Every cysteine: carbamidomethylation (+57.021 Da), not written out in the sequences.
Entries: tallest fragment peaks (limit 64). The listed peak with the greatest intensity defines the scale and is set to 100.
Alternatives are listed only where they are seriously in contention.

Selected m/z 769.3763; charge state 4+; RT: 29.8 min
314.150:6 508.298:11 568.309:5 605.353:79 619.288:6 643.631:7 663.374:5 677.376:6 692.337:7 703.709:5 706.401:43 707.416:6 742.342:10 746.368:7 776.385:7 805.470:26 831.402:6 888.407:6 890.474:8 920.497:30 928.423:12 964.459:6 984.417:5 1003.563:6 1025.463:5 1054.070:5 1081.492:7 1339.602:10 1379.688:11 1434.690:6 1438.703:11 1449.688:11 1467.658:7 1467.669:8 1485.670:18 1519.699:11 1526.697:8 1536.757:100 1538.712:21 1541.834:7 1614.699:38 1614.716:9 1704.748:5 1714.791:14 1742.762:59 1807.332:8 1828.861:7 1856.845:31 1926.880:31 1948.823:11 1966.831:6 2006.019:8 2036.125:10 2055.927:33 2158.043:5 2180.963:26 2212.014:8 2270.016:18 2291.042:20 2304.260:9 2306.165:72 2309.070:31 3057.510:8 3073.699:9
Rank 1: GSAHVCLYHPDTFEQLAEVDVTPPVHR (very high)
Modifications: only the fixed ones; Formula: C136H204N38O42S; Monoisotopic mass: 3073.4716 Da; Explained intensity: 41%; Backbone bonds with an ion: 13 of 26; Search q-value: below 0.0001; Organism: Mus musculus; Measured neutral mass: 3073.476 Da; Order taken from the database: G1-Y8, P10-F13, P24-R27
Peak labels: 605.353 is y5, 1742.762 is b15, 706.401 is y6, 1614.699 is b14, 2055.927 is b18, 1926.880 is b17, 920.497 is y8, 805.470 is y7, 2270.016 is b20, 1485.670 is b13, 928.423 is b16²⁺, 508.298 is y4, 1467.658 is b13-H2O, 619.288 is b16³⁺, 888.407 is b8, 1025.463 is b9

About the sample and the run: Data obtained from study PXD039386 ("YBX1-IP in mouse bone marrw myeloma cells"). Taxonomy: Mus musculus. Proteins interacting with YBX1 were immunoprecipitated from total lysate of mouse bone marrow myeloma cells using a YBX1 antibody and identified by mass spectrometry. The sample: material: bone marrow myeloma cells; treatment: immunoprecipitation with anti-YBX1 antibody; extract: YBX1 immunoprecipitate, in-gel trypsin digest. Protein digestion was performed with trypsin. Tandem mass spectra were obtained on Q Exactive HF by means of CID fragmentation.